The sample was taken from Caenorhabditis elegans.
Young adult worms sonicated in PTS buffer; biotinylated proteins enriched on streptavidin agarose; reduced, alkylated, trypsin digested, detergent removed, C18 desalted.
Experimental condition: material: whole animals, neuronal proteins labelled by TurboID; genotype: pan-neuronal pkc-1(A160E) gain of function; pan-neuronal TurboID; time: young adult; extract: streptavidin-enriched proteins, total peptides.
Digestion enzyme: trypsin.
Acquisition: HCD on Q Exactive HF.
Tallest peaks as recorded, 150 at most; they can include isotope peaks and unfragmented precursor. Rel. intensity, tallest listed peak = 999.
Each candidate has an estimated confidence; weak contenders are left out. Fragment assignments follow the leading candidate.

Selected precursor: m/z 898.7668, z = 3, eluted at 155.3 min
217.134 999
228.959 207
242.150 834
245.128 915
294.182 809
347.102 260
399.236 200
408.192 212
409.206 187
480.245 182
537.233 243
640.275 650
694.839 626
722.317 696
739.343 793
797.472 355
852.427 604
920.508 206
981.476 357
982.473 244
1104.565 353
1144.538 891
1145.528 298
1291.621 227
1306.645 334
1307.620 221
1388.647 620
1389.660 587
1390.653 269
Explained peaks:
ion	m/z
y2 +FK	294.182
y3 +D	409.206
y4 +A	480.245
y5 +C(cam)	640.275
y6 +V	739.343
y7 +L	852.427
y8 +E	981.476
y9 +Y	1144.538
y10 +F	1291.621
y11 +P	1388.647
y11(2+)	694.839
b2 +LQ	242.150
b9	1104.565
b11 +MA	1306.645
y6-NH3	722.317
internal PF-CO	217.134
internal PF	245.128
internal C(cam)AD	347.102
internal PFY	408.192
internal PFYE	537.233
y8 M+1	982.473
y11 M+1	1389.660
y11 M+2	1390.653
Interpretation: LQETIKEFDMAPFYELVC(cam)ADFK (near certain)
Formula: C124H184N26O37S2 | Error: +1.1 ppm | Bond coverage: 12 of 21 | From protein: 26S proteasome non-ATPase regulatory subunit 6 (rpn-7, Q20585) | Residues: 55-76 | Residues whose order the peaks leave open: L1-Q2, E3-D9, M10-A11, F21-K22